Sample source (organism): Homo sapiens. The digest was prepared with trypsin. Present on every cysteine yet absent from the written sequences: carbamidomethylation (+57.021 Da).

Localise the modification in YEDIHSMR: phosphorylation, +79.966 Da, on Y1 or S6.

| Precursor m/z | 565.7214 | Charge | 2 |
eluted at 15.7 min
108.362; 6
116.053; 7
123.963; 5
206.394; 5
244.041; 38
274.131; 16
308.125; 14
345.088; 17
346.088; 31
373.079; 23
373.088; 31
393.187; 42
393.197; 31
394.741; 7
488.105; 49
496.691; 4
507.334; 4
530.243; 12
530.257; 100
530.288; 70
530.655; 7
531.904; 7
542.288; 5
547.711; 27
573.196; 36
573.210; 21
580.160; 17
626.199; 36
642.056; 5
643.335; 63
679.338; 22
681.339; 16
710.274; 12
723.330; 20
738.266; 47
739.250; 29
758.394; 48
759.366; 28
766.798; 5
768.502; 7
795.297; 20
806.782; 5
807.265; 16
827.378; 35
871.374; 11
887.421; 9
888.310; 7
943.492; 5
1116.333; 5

A fit to b3+ at 488.105, y4+ at 530.257 and y5+ at 643.335 is obtained with Y1 and not with S6. The modification is assigned to Y1: Y(ph)EDIHSMR.

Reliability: 0.99
Annotation: 530.26 y4+ | 643.34 y5+ | 488.11 b3+ | 393.19 y3+ | 373.08 b2+ | 345.09 a2+ | 807.27 b6-H2O+ | 887.42 y7+